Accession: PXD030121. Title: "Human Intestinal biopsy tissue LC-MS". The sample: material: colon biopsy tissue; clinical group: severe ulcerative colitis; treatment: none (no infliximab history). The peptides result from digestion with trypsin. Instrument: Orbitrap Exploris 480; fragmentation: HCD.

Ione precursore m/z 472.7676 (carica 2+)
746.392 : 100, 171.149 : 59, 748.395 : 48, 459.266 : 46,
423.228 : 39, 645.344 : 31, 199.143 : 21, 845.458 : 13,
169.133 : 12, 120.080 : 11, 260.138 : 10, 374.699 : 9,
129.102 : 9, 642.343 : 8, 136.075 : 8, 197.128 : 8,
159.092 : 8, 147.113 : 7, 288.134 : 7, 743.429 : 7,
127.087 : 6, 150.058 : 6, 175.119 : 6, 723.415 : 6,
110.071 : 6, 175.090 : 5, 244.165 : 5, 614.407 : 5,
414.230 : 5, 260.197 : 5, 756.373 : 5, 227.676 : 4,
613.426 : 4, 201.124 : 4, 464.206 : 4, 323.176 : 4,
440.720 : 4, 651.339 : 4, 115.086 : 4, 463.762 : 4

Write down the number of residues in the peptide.
It contains 8 residues.

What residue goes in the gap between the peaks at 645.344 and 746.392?
The two peaks differ by 101.048; this matches threonine (T), residue mass 101.048.

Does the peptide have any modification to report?
No, nothing to report.

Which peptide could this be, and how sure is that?
* VVTWGLNR, probability 0.99

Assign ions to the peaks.
y6 = 746.392, a2 = 171.149, y4 = 459.266, y5 = 645.344, b2 = 199.143, y7 = 845.458, int TW-28 = 260.138, imm. W = 159.092, int TW = 288.134, y1 = 175.119, y7-18^2 = 414.230, int VT = 201.124, y5^2 = 323.176, prec-18^2 = 463.762

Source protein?
L-amino-acid oxidase (IL4I1, Q96RQ9), residues 48 to 55.